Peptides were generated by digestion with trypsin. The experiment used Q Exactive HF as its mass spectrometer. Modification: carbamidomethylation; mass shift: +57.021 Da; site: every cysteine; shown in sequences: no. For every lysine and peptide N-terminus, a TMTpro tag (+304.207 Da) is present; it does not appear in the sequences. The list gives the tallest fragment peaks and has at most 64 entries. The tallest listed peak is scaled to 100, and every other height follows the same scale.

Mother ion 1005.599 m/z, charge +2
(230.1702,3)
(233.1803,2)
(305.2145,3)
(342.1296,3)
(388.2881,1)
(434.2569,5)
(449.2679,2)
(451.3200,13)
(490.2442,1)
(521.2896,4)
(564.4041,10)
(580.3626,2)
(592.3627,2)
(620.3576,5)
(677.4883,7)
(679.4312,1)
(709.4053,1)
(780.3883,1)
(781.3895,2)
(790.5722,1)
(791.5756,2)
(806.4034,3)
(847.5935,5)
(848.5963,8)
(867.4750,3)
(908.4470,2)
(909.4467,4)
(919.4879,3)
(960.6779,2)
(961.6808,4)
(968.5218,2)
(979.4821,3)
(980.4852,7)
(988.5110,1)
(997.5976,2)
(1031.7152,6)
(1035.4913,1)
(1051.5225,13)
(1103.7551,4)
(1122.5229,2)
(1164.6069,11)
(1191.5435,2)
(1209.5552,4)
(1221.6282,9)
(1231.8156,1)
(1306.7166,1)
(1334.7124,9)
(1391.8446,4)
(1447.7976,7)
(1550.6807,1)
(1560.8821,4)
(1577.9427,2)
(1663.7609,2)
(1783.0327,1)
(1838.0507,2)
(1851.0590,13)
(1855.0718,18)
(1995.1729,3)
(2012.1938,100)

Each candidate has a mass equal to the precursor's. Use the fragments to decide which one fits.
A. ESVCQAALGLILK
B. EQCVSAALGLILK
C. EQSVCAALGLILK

Select A (ESVCQAALGLILK).

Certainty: 0.99
Assignments: 305.2145 is whole tag | 434.2569 is b1 | 451.3200 is y1 | 521.2896 is b2 | 564.4041 is y2 | 592.3627 is a3 | 620.3576 is b3 | 677.4883 is y3 | 780.3883 is b4 | 790.5722 is y4 | 847.5935 is y5 | 908.4470 is b5 | 960.6779 is y6 | 979.4821 is b6 | 1031.7152 is y7